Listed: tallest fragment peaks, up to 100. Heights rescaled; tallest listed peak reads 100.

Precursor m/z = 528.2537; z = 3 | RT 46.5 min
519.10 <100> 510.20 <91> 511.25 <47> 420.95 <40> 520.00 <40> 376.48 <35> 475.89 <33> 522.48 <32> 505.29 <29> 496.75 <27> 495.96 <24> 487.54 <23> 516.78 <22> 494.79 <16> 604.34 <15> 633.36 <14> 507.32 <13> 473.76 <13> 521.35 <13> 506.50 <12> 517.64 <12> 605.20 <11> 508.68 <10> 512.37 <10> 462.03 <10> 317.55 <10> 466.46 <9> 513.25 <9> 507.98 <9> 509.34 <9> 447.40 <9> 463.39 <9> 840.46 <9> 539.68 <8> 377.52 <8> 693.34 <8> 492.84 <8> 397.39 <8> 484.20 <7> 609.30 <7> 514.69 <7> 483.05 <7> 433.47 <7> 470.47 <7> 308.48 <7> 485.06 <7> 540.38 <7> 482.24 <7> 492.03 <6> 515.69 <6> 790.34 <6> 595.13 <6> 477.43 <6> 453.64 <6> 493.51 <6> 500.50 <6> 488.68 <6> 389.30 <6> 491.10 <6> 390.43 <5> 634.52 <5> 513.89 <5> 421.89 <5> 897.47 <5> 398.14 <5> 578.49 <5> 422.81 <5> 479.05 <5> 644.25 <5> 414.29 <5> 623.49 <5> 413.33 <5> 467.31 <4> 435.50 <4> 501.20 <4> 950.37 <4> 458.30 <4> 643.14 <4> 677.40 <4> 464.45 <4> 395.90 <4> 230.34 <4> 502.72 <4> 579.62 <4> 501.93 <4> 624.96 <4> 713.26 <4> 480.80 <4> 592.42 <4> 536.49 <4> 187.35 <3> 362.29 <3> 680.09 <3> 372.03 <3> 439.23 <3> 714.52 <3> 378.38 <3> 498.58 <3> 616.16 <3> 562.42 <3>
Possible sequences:
1) DHHTADLC[+57.0215]QEK[+229.1629] | very high, 99%
Modifications: carbamidomethylation on C8 and a TMT 6/10/11-plex tag on K11
Chemical formula: C62[13C]4H104N19[15N]O23S
Calculated mass: 1581.7408 Da
Precursor mass error: -1.0 ppm
Matched intensity: 19%
Bonds covered: 6 of 10
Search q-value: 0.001
From protein: Protein-glutamine gamma-glutamyltransferase 2 (Tgm2, P21981)
Protein positions: 20-30
Taxon: Mus musculus
Precursor neutral mass: 1581.739 Da
Residues the ladder does not order: D1-T4, A5-D6
Assigned peaks: {"376.48": "y1", "505.29": "y2", "633.36": "y3", "491.10": "b4", "677.40": "b6", "790.34": "b7", "950.37": "b8", "475.89": "b8++", "539.68": "b9++", "604.34": "b10++", "317.55": "b8+++ or y3++", "522.48": "precursor-H2O+++", "377.52": "y1 isotope", "634.52": "y3 isotope"}

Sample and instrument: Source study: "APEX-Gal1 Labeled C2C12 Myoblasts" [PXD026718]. This sample is of Mus musculus origin. The sample: strain: C2C12; material: myoblast cells; treatment: APEX-galectin-1 proximity labeling; extract: streptavidin enrichment of biotinylated proteins. Peptides were generated by digestion with trypsin. These are CID spectra acquired on Orbitrap Fusion. MS2 resolution: low (0.5 m/z tolerance).